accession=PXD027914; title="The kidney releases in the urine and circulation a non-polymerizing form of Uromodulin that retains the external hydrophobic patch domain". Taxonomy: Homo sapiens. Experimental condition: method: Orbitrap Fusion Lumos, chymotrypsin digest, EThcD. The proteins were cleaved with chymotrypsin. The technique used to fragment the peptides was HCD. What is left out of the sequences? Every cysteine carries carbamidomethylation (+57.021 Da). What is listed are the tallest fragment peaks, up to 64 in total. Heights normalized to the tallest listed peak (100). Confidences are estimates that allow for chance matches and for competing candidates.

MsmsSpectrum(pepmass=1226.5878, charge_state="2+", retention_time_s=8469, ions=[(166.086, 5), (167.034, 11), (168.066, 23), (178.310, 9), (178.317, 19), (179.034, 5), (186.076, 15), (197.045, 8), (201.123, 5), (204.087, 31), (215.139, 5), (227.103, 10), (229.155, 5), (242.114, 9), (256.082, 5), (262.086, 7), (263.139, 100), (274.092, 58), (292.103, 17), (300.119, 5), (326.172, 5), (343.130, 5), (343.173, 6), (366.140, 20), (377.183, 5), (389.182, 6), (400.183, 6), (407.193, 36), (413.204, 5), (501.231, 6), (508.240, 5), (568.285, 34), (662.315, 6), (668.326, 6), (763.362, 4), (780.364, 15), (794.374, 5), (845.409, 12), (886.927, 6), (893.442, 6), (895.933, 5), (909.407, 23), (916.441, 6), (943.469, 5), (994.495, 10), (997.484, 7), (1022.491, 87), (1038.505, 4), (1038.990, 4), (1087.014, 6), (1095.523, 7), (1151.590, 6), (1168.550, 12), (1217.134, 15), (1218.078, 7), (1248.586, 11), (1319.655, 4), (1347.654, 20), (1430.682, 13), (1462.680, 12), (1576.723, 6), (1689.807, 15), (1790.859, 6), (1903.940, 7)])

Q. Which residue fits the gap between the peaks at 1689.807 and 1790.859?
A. With a residue mass of 101.048, threonine (T) matches the gap of 101.052.

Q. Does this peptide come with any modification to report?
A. Yes - deamidation on N1.

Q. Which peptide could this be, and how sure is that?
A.
1. N[Deamidated]RAPQPDELPEVDNLTLDGNPF - 95%

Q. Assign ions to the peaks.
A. 166.086: y1 | 215.139: internal LT | 227.103: internal PE | 263.139: y2 | 326.172: internal PEV | 343.173: b3 | 377.183: y3 | 400.183: internal LDGN | 568.285: b5 | 662.315: y6 | 668.326: internal PEVDNL | 763.362: y7 | 780.364: b7 | 845.409: b15++ | 886.927: b16-H2O++ | 895.933: b16++ | 909.407: b8 | 943.469: b17-H2O++ | 994.495: a9 | 1022.491: b9 | 1038.505: b19++ | 1087.014: b20-NH3++ | 1095.523: b20++ | 1218.078: prec-NH3++ | 1248.586: b11 | 1319.655: a12 | 1347.654: b12 | 1430.682: y13 | 1462.680: b13 | 1576.723: b14 | 1689.807: b15 | 1790.859: b16 | 1903.940: b17

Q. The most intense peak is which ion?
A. At m/z 263.139 the ion is y2, which denotes the last 2 residues (PF), charge 1+.